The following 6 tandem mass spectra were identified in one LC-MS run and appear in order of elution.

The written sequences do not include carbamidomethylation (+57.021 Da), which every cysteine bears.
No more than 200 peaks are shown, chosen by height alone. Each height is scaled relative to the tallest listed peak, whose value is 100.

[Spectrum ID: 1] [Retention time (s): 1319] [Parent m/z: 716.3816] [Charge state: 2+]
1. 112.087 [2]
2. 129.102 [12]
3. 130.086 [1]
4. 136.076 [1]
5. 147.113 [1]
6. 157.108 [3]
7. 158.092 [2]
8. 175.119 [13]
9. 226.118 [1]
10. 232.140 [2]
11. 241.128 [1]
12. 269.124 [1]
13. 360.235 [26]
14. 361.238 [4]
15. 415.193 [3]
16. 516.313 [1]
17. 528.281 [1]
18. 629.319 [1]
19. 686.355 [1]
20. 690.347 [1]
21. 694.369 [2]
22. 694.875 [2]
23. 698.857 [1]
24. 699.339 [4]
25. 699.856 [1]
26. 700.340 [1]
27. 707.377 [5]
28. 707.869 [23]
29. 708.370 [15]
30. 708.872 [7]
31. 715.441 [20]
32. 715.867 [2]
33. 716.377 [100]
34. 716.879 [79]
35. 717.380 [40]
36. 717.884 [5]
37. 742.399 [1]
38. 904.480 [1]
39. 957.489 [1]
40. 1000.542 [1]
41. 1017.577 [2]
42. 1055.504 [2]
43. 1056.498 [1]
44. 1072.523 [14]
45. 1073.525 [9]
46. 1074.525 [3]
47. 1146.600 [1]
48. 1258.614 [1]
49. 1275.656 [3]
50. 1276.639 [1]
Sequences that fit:
1) REEITITNDKGR (high, 99%)
Modified residues: none
Formula: C58H102N20O22
Explained intensity: 88%
Cleavages seen: 10 of 11
From protein: Glucose-regulated protein 78 (LMXM_28_1200, E9AZT9)
Position in protein: 527-538
Measured neutral mass: 1430.749 Da
Matched peaks: 112.09: imm R-NH3; 157.11: y1-H2O; 158.09: y1-NH3; 175.12: y1; 232.14: y2; 269.12: b2-NH3; 360.24: y3; 361.24: y3 M+1; 415.19: b3; 528.28: b4; 629.32: b5; 690.35: y6; 707.38: parent-H2O^2+; 707.87: parent-NH3^2+; 708.37: parent-NH3^2+ M+1; 708.87: parent-NH3^2+ M+2; 716.38: parent^2+; 716.88: parent^2+ M+1; 717.38: parent^2+ M+2; 717.88: parent^2+ M+3; 742.40: b6; 904.48: y8; 957.49: b8; 1000.54: y9-NH3; 1017.58: y9; 1055.50: b9-NH3; 1056.50: b9-NH3 M+1; 1072.52: b9; 1073.53: b9 M+1; 1074.53: b9 M+2; 1146.60: y10; 1258.61: y11-NH3; 1275.66: y11

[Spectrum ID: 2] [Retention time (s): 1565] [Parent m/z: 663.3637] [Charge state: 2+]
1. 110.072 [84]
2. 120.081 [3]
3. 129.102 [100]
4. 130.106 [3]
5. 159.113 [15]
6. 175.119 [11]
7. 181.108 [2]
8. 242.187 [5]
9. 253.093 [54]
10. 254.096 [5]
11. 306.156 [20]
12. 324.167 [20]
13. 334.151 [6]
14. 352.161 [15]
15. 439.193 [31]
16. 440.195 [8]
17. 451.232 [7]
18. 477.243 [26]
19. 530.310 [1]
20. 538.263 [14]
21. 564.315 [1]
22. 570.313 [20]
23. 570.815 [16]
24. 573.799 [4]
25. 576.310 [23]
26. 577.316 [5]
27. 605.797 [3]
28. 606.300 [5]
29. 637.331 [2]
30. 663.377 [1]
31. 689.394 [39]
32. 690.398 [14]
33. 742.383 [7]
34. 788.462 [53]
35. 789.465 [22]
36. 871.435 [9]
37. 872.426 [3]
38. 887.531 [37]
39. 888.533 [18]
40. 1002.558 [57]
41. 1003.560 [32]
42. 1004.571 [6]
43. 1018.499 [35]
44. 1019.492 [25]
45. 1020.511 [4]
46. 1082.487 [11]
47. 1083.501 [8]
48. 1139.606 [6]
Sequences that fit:
1) SVHDVVLVGGSTR (high, 99%)
Modified residues: none
Formula: C56H96N18O19
Explained intensity: 73%
Cleavages seen: 8 of 12
Measured neutral mass: 1324.713 Da
Matched peaks: 110.07: imm H; 159.11: a2; 175.12: y1; 253.09: int HD; 254.10: int HD M+1; 306.16: b3-H2O; 324.17: b3; 352.16: int VHD; 439.19: b4; 440.20: b4 M+1; 451.23: int VHDV; 477.24: y5; 538.26: b5; 570.31: y11^2+; 570.82: y11^2+ M+1; 576.31: y6; 577.32: y6 M+1; 637.33: b6; 689.39: y7; 690.40: y7 M+1; 788.46: y8; 789.47: y8 M+1; 887.53: y9; 888.53: y9 M+1; 1002.56: y10; 1003.56: y10 M+1; 1004.57: y10 M+2

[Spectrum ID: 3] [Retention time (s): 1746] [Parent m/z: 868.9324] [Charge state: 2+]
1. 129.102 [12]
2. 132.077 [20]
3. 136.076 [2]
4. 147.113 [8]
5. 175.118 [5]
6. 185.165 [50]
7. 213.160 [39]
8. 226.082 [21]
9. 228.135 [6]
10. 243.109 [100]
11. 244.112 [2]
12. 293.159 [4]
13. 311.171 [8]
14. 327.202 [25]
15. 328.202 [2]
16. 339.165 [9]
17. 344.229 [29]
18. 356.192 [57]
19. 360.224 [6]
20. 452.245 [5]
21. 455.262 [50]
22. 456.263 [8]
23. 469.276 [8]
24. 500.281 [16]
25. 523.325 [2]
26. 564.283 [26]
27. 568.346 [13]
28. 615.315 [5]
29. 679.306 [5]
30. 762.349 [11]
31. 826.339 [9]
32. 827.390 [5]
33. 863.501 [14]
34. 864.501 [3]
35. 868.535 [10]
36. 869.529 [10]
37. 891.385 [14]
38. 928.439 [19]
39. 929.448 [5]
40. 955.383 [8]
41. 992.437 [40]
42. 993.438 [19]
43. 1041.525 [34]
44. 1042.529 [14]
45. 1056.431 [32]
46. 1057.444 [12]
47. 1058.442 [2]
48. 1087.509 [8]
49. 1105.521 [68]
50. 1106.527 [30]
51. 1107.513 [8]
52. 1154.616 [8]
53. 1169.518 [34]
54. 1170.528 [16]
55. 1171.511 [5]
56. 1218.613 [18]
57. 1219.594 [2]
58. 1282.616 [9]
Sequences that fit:
1) VINQILTEM[Oxidation]DGM[Oxidation]NVK (high, 99%)
Modified residues: oxidation on M9 and oxidation on M12
Formula: C72H125N19O26S2
Explained intensity: 66%
Cleavages seen: 11 of 14
From protein: Transitional endoplasmic reticulum ATPase,putative (LMXM_36_1370, E9ASQ6)
Position in protein: 588-602
Measured neutral mass: 1735.850 Da
Matched peaks: 129.10: y1-H2O; 147.11: y1; 185.17: a2; 213.16: b2; 327.20: b3; 328.20: b3 M+1; 356.19: int INQ; 360.22: y3; 455.26: b4; 456.26: b4 M+1; 469.28: int INQI; 500.28: y5-CH4SO; 564.28: y5; 568.35: b5; 679.31: y6; 762.35: y7-CH4SO; 826.34: y7; 891.39: y8-CH4SO; 955.38: y8; 992.44: y9-CH4SO; 993.44: y9-CH4SO M+1; 1041.53: b9-NH3; 1042.53: b9-NH3 M+1; 1056.43: y9; 1105.52: y10-CH4SO; 1106.53: y10-CH4SO M+1; 1169.52: y10; 1170.53: y10 M+1; 1282.62: y11

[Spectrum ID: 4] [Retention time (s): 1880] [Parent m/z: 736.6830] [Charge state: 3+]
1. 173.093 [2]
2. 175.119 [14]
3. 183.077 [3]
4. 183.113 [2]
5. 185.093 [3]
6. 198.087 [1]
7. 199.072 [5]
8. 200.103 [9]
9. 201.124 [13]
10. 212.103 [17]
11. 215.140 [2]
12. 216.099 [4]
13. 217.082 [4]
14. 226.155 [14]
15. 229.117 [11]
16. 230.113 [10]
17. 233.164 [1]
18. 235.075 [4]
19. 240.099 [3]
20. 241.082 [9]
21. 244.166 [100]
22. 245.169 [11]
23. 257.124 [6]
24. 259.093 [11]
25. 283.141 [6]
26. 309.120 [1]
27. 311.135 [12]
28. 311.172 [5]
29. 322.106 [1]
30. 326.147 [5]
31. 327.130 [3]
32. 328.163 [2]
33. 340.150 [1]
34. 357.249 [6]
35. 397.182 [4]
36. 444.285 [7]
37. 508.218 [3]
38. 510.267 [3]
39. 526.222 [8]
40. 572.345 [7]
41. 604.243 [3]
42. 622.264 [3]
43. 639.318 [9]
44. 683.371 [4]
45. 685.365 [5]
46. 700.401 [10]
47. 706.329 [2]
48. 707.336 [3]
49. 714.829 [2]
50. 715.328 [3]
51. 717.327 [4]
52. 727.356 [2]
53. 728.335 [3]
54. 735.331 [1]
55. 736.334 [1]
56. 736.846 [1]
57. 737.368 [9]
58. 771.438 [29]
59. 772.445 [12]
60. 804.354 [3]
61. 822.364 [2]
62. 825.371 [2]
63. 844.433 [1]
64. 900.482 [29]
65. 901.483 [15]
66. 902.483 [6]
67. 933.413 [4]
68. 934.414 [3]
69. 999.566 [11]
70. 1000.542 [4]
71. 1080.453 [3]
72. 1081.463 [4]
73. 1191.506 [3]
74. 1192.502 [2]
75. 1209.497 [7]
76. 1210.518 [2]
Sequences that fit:
1) GATASSM[Oxidation]LSEEEVEAQQSIPK (high, 99%)
Modified residues: oxidation on M7
Formula: C90H150N24O38S
Explained intensity: 74%
Cleavages seen: 11 of 20
From protein: CS domain-containing protein (LMXM_28_2170, E9B038)
Position in protein: 415-435
Measured neutral mass: 2207.027 Da
Matched peaks: 173.09: int AT; 183.11: int LS-H2O; 198.09: int QS-H2O; 199.07: int SE-H2O; 200.10: int AQ; 201.12: int LS; 212.10: b3-H2O; 216.10: int QS; 217.08: int SE; 226.16: y2-H2O; 229.12: int EV; 230.11: b3; 235.08: int SM[Oxidation]; 241.08: int EE-H2O; 244.17: y2; 245.17: y2 M+1; 257.12: int QQ; 259.09: int EE; 283.14: b4-H2O; 322.11: int SSM[Oxidation]; 328.16: int AQQ; 357.25: y3; 444.29: y4; 572.35: y5; 604.24: b7-H2O; 683.37: y6-NH3; 700.40: y6; 717.33: b8-H2O; 771.44: y7; 772.45: y7 M+1; 804.35: b9-H2O; 822.36: b9; 900.48: y8; 901.48: y8 M+1; 902.48: y8 M+2; 933.41: b10-H2O; 934.41: b10-H2O M+1; 1080.45: b11; 1081.46: b11 M+1; 1209.50: b12

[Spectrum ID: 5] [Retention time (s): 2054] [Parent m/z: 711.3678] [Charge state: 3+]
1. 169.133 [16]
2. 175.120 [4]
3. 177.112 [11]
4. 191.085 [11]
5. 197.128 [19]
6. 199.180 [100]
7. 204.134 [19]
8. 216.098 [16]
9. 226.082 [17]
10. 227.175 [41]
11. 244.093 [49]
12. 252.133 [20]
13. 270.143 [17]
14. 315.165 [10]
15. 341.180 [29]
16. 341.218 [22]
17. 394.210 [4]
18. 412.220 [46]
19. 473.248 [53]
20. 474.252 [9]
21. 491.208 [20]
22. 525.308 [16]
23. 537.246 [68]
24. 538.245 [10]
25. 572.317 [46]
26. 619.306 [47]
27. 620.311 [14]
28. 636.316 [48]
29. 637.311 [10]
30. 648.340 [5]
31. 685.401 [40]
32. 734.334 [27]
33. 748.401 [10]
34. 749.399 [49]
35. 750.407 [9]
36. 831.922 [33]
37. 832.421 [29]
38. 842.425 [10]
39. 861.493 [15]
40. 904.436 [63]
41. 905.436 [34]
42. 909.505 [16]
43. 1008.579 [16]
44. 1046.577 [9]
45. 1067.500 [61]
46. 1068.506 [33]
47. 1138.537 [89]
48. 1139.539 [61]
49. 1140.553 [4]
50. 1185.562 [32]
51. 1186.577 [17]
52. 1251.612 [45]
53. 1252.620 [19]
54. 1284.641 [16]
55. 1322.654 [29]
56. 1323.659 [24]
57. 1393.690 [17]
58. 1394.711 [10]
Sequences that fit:
1) IINEPTAAAIAYGLDKGDDGK (high, 99%)
Modified residues: none
Formula: C93H150N24O33
Explained intensity: 64%
Cleavages seen: 13 of 20
From protein: Heat shock 70 kDa protein (LMXM_28_2770, E9B099)
Position in protein: 173-193
Measured neutral mass: 2131.082 Da
Matched peaks: 199.18: a2; 204.13: y2; 216.10: int NE-CO; 226.08: int NE-H2O; 227.18: b2; 244.09: int NE; 252.13: int PTA-H2O; 270.14: int PTA; 315.17: int TAAA; 341.18: int PTAA; 341.22: b3; 412.22: int PTAAA; 491.21: y5; 619.31: y6; 620.31: y6 M+1; 734.33: y7; 831.92: y17^2+; 832.42: y17^2+ M+1; 904.44: y9; 905.44: y9 M+1; 1067.50: y10; 1068.51: y10 M+1; 1138.54: y11; 1139.54: y11 M+1; 1251.61: y12; 1252.62: y12 M+1; 1322.65: y13; 1323.66: y13 M+1; 1393.69: y14

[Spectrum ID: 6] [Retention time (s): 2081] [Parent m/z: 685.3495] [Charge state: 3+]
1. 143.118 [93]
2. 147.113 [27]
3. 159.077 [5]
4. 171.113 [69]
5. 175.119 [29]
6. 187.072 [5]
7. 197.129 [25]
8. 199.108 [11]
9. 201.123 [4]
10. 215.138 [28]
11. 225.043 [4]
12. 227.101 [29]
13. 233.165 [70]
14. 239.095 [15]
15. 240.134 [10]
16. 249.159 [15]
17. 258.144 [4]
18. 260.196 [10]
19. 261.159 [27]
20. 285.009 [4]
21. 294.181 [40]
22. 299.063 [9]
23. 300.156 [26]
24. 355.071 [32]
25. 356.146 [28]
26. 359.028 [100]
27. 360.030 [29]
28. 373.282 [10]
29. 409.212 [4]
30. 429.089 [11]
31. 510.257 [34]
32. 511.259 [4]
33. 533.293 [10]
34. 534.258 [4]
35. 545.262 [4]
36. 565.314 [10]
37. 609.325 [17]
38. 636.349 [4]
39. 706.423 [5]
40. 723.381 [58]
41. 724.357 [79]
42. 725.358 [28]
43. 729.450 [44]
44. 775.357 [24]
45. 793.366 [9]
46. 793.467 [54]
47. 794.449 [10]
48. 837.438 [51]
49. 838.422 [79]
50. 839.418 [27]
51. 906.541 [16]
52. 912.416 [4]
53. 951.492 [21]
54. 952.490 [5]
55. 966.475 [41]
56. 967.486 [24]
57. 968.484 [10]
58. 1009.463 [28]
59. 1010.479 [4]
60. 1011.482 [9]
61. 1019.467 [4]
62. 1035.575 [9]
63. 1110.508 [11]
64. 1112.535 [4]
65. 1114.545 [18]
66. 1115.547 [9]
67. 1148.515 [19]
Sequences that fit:
1) GEEKTFTPEEISSM[Oxidation]VLLK (fairly high, 90%)
Modified residues: oxidation on M14
Formula: C90H148N20O32S
Explained intensity: 12%
Cleavages seen: 9 of 17
From protein: Heat shock 70 kDa protein (LMXM_28_2770, E9B099)
Position in protein: 110-127
Measured neutral mass: 2053.027 Da
Matched peaks: 147.11: y1; 159.08: a2; 187.07: b2; 260.20: y2; 373.28: y3; 545.26: b5; 706.42: y6; 729.45: y7-CH4SO; 775.36: b7-H2O; 793.37: b7; 906.54: y8; 1019.47: b9; 1035.58: y9; 1148.52: b10

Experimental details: In terms of species, the sample is from Leishmania mexicana MHOM/GT/2001/U1103. Calcium shock and shearing, sucrose gradient centrifugation, 1% octylglucoside soluble/insoluble split; SDS-PAGE lanes cut into eight gel slices, TCEP/iodoacetamide, PNGase F deglycosylation, trypsin digestion, C18 desalting; Ultimate 3000 RSLCnano coupled to Q Exactive Orbitrap. Recorded for this sample: run type: fraction series; time: promastigote stage; material: deflagellated cell bodies; extract: detergent-soluble (1% octylglucoside supernatant); fraction: gel slice 3. enzyme=trypsin. Measured on Q Exactive.